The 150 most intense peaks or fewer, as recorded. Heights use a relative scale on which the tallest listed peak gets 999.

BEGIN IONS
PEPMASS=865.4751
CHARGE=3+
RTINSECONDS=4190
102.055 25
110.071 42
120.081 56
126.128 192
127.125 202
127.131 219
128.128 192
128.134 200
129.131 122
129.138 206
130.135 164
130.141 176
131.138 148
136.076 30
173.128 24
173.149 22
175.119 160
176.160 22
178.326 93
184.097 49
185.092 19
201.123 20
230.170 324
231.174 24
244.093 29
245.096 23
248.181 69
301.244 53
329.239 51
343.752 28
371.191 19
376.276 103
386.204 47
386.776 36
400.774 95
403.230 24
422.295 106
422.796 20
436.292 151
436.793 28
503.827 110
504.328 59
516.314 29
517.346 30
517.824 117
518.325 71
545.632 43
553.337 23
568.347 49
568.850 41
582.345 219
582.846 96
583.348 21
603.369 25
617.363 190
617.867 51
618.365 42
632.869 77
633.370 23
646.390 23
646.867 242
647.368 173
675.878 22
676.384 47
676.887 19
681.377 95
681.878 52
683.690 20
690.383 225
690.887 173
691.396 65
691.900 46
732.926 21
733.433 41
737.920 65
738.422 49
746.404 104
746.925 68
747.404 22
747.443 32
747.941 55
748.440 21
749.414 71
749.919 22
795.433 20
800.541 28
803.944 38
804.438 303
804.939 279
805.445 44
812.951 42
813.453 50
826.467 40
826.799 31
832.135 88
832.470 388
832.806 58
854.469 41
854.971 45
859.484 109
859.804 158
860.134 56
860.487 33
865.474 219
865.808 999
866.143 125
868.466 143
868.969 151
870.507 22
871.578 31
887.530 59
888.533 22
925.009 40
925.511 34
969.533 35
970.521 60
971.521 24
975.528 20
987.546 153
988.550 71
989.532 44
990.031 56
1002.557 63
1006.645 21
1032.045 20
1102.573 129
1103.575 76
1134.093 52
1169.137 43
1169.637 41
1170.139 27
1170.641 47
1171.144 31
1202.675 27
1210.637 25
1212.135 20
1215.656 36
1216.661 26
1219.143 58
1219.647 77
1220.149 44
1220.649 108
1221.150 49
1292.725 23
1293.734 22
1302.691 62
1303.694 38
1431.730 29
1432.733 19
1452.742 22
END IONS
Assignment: [TMT6plex]-VK[TMT6plex]NAYEESLDQLETLK[Succinyl]R
Est. probability: 90%
Other possibilities: none close
PTMs: a TMT 6/10/11-plex tag on the N-terminus, a TMT 6/10/11-plex tag on K2 and succinylation on K16
Monoisotopic mass: 2593.4005 Da
Backbone bonds with an ion: 16 of 16
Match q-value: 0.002
From protein: Myosin-4 (Myh4, Q5SX39)
Residues: 1488-1504
Organism: Mus musculus
Matched peaks:
102.055 → Imm-E
126.128 → tag reporter
127.125 → tag reporter
127.131 → tag reporter
128.128 → tag reporter
128.134 → tag reporter
129.131 → tag reporter
129.138 → tag reporter
130.135 → tag reporter
130.141 → tag reporter
131.138 → tag reporter
136.076 → Imm-Y
173.128 → internal SL-CO
175.119 → y1
201.123 → internal SL
230.170 → cleaved tag
231.174 → cleaved tag iso1
244.093 → internal DQ
301.244 → a1
329.239 → b1
343.752 → b2 2+
371.191 → internal QLE
386.204 → y2-NH3
400.774 → b3 2+
403.230 → y2
436.292 → b4 2+
436.793 → b4 2+ iso1
516.314 → y3
517.824 → b5 2+
518.325 → b5 2+ iso1
582.345 → b6 2+
582.846 → b6 2+ iso1
583.348 → b6 2+ iso2
617.363 → y4
618.365 → y4 iso1
646.867 → b7 2+
647.368 → b7 2+ iso1
681.377 → b8-H2O 2+
681.878 → b8-H2O 2+ iso1
690.383 → b8 2+
690.887 → b8 2+ iso1
737.920 → b9-H2O 2+
738.422 → b9-H2O 2+ iso1
746.404 → y5
746.925 → b9 2+
747.404 → y5 iso1
795.433 → b10-H2O 2+
800.541 → b3
804.438 → b10 2+
804.939 → b10 2+ iso1
805.445 → b10 2+ iso2
859.484 → y6
859.804 → parent-NH3 3+
860.134 → parent-NH3 3+ iso1
860.487 → y6 iso1
865.474 → parent 3+
868.466 → b11 2+
868.969 → b11 2+ iso1
871.578 → b4
925.009 → b12 2+
925.511 → b12 2+ iso1
969.533 → y7-H2O
970.521 → y7-NH3
971.521 → y7-NH3 iso1
987.546 → y7
988.550 → y7 iso1
989.532 → b13 2+
990.031 → b13 2+ iso1
1102.573 → y8
1103.575 → y8 iso1
1215.656 → y9
1216.661 → y9 iso1
1292.725 → b7
1293.734 → b7 iso1
1302.691 → y10
1303.694 → y10 iso1
1431.730 → y11
1432.733 → y11 iso1

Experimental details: The sample derives from Mus musculus. The sample: strain: C57BL/6J; material: quadriceps muscle; extract: TiO2 phosphopeptide enrichment (acetyl-lysine flow-through); sex: male; mixed groups: young, aged, aged + Corylin, pooled reference. The protein sample was treated with trypsin for digestion. Source instrument: Orbitrap Fusion Lumos.